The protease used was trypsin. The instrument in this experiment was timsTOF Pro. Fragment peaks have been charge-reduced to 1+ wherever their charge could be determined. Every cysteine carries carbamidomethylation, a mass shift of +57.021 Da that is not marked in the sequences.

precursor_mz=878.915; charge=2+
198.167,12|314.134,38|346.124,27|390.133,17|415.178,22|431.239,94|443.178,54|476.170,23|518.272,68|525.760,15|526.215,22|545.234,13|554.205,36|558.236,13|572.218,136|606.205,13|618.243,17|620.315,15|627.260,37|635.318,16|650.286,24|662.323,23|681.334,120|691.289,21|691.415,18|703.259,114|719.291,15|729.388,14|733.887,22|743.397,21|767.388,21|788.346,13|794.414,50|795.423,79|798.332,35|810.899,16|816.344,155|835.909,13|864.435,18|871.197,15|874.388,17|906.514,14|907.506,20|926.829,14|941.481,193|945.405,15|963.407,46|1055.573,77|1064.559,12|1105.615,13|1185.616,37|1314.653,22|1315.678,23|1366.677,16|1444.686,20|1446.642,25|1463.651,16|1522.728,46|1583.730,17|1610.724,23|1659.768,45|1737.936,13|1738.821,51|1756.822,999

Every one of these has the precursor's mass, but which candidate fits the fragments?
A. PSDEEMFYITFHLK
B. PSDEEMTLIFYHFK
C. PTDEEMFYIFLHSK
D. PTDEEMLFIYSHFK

Answer: D

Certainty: confident
Fragment matches:
431.24 y3+
518.27 y4+
681.33 y5+
794.41 y6+
941.48 y7+
1185.62 y9+
1314.65 y10+
1659.77 y13+
314.13 b3+
443.18 b4+
572.22 b5+
703.26 b6+
816.34 b7+
963.41 b8+
1463.65 b12+
1610.72 b13+
554.21 b5-H2O+
798.33 b7-H2O+
945.41 b8-H2O+
415.18 a4+
788.35 a7+
1756.82 precursor+
346.12 int TDE
390.13 int EEM